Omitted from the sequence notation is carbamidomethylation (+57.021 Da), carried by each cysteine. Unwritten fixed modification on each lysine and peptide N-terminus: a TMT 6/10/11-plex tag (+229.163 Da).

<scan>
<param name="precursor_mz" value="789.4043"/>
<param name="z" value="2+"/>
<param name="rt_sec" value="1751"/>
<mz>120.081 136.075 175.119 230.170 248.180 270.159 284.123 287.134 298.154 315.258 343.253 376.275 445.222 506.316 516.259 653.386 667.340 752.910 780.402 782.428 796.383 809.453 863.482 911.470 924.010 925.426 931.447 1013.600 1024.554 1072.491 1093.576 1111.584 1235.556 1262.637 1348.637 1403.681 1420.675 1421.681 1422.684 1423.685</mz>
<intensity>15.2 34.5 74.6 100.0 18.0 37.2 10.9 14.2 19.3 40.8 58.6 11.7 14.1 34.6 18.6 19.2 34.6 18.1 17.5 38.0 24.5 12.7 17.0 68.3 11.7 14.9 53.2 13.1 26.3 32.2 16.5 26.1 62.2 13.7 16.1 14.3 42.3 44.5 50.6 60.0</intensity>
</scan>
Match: LYFEELSYER [99%]
PTMs: only the fixed ones
Precursor mass error: -2.3 ppm
Share of listed intensity explained: 61%
Backbone bonds with an ion: 8 of 9
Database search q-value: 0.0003
Protein: Carbamoyl phosphate synthase arginine-specific large chain, mitochondrial (CTHT_0009410, G0S0B3)
Position in protein: 836-845
Species: Chaetomium thermophilum
Neutral mass: 1576.794 Da
Annotation:
tag ion: 230.170
y1: 175.119
b5: 911.470
y9: 1235.556
b1: 343.253
a1: 315.258
b4: 782.428
y5: 667.340
b2: 506.316
imm Y: 136.075
y8: 1072.491
b6: 1024.554
b7: 1111.584
y6: 796.383
b3: 653.386
prec-H2O²⁺: 780.402
b7-H2O: 1093.576
imm F: 120.081
y7: 925.426
b9: 1403.681
y2-NH3: 287.134

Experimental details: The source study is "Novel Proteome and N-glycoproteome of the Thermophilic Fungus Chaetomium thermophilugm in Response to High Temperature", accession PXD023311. Sample origin: Thermochaetoides thermophila. The sample: strain: CGMCC 3.17990; material: mycelium; medium: CCM medium; time: 3 days growth; temperature: 30, 50 and 55 °C mixed in one TMT set; fraction: 13. Proteolysis: trypsin. Instrument and fragmentation method: Q Exactive Plus, HCD.